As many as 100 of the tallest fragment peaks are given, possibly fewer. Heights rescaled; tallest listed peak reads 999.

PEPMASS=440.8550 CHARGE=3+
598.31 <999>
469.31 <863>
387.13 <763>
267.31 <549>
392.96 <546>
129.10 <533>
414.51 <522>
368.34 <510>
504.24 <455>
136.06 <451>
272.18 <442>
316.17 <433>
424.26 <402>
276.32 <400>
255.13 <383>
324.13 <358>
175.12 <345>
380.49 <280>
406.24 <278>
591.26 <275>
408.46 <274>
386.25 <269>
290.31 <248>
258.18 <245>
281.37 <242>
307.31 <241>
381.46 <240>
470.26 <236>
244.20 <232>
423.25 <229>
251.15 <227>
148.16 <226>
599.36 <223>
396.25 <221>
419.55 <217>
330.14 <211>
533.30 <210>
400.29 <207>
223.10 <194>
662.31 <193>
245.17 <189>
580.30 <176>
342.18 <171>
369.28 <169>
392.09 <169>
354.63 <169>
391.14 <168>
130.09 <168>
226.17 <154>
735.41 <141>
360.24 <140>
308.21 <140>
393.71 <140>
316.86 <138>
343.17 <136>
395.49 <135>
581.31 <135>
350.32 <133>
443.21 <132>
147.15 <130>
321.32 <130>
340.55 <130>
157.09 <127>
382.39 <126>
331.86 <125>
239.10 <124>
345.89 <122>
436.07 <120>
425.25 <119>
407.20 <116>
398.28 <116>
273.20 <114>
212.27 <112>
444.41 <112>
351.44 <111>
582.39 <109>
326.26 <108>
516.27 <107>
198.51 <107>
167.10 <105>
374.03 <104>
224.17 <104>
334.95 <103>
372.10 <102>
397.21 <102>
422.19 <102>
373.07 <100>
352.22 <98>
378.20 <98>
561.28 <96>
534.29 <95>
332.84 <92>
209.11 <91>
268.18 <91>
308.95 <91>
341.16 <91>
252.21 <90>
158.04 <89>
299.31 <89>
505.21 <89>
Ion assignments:
  129.10 a1
  175.12 y1
  226.17 b2-98
  267.31 y6(3+) or y4(2+)
  272.18 y2
  324.13 b2
  330.14 b5(2+)
  331.86 y5(2+)
  386.25 y3
  400.29 y6(2+)
  408.46 p-98(3+)
  424.26 b4-98
  425.25 b4-98 isotope
  504.24 b4-18
  505.21 b4-18 isotope
  533.30 y4
  534.29 y4 isotope
  662.31 y5
Match: RS[Phospho]PTHEM[Oxidation]NPR (prob. 65%); alternatively RSPT[Phospho]HEM[Oxidation]NPR (prob. 35%)
From protein: Opalin (Opalin, Q7M750)
Residues: 89-98
Organism: Mus musculus

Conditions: The sample analysed here came from Mus musculus. Measured on Orbitrap Fusion Lumos. MS2 resolution: low (0.5 m/z tolerance).